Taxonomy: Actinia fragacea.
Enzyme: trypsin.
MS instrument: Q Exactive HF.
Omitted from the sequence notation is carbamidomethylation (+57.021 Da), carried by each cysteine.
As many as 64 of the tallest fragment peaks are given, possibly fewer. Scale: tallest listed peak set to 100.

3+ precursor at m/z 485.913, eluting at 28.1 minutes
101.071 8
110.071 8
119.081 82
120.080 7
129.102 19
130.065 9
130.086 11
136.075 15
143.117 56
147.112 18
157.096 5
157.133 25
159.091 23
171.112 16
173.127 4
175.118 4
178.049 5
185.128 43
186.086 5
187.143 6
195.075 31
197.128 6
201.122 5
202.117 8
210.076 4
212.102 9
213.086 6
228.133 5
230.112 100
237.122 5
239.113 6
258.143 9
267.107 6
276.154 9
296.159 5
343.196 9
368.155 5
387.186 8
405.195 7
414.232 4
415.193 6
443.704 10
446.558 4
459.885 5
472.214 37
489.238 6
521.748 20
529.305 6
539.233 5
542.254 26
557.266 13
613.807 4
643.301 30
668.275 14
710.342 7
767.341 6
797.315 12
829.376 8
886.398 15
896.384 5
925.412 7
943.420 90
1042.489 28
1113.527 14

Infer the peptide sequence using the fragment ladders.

The precursor has m/z 485.913 and charge 3+, which gives a neutral mass of 1454.717 Da.

Take water plus a proton (19.018) as the start and read the y series from the C-terminus:
y1 147.112: +128.094 = K
y2 276.154: +129.042 = E
y3 405.195: +129.041 = E
y4 542.254: +137.059 = H
y5 643.301: +101.047 = T
y6 829.376: +186.075 = W
y7 886.398: +57.022 = G
y8 943.420: +57.022 = G
y9 1042.489: +99.069 = V
y10 1113.527: +71.038 = A
From the last y ion to the whole peptide (MH+): 342.20 = a gap that may be R + W (this step gives no order)

b series from the N-terminal end, starting value H+ (1.007):
b2 230.112: +229.105 = a gap that may be Q + T (this step gives no order)
b3 343.196: +113.084 = L/I
b4 414.232: +71.036 = A

Sequence with mass gaps: (229.105 Da)LAVGGWTHEEK. Any L could be I.

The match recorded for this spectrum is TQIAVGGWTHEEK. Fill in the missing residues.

229.105 Da is TQ, whose residues add up to 229.106.
The peptide's calculated mass is 1454.715 Da.

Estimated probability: 99%
Assigned peaks: 101.071 -> immonium Q; 110.071 -> immonium H; 129.102 -> y1-H2O; 130.086 -> y1-NH3; 143.117 -> internal AV-CO; 147.112 -> y1; 157.096 -> internal VG; 157.133 -> internal IA-CO; 159.091 -> immonium W; 171.112 -> internal AV; 185.128 -> internal IA; 202.117 -> a2; 212.102 -> b2-H2O; 213.086 -> b2-NH3; 228.133 -> internal AVG; 230.112 -> b2; 239.113 -> internal TH; 258.143 -> y2-H2O; 267.107 -> internal HE; 276.154 -> y2; 343.196 -> b3; 368.155 -> internal THE; 387.186 -> y3-H2O; 405.195 -> y3; 414.232 -> b4; 415.193 -> y6^2; 443.704 -> y7^2; 472.214 -> y8^2; 521.748 -> y9^2; 542.254 -> y4; 557.266 -> y10^2; 613.807 -> y11^2; 643.301 -> y5; 829.376 -> y6; 886.398 -> y7; 925.412 -> y8-H2O; 943.420 -> y8; 1042.489 -> y9; 1113.527 -> y10